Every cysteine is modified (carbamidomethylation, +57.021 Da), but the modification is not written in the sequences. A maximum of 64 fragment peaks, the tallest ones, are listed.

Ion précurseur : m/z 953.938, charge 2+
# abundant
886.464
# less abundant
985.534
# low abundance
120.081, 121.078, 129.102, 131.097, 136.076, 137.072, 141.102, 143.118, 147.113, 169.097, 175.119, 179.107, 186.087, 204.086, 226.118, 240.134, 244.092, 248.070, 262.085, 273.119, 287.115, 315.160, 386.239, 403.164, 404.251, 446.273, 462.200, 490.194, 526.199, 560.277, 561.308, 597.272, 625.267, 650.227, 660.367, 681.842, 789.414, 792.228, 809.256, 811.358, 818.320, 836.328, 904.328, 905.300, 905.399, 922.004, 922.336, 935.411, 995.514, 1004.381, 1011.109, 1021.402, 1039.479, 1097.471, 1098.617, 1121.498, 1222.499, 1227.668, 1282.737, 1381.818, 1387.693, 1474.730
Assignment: ANSCSCELVPEVDTAVR
Probability: 0.99
Elemental formula: C76H127N23O30S2
Calculated monoisotopic mass: 1905.8561 Da
Share of listed intensity explained: 63%
Bond coverage: 13 of 16
Protein's organism: Arabidopsis thaliana
Labelled peaks: y1 (175.119), b2 (186.087), int SC (248.070), b3 (273.119), int CEL (403.164), y4 (446.273), int SCEL (490.194), y5 (561.308), y6 (660.367), y7 (789.414), b7-NH3 (792.228), b7 (809.256), y8 (886.464), b8-H2O (904.328), b8-NH3 (905.300), b8 (922.336), y9 (985.534), b9-NH3 (1004.381), b9 (1021.402), y10 (1098.617), y11 (1227.668), y12 (1387.693), y13 (1474.730)

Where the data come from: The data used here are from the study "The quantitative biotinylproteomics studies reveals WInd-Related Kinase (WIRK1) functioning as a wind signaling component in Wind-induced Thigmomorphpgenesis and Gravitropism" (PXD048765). Derived from Arabidopsis thaliana. Arabidopsis transgenic plants expressing TurboID alone or fused to MKK1 or MKK2 were grown with biotin and estradiol, given a short wind treatment, and analysed by proximity-labeling biotinylproteomics with 15N/14N metabolic labeling. The aim was to find proteins near MKK1 and MKK2 in wind force signaling. Aerial tissue urea extraction, streptavidin enrichment of biotinylproteins, SDS-PAGE in-gel trypsin digestion, streptavidin enrichment of biotinylpeptides, C18 nanoLC, Orbitrap Fusion Lumos, HCD, data-dependent acquisition. Recorded for this sample: material: aerial parts; treatment: wind 4 m/s for 5 min; genotype: MKK1-TurboID transgenic. MS instrument: Orbitrap Fusion Lumos.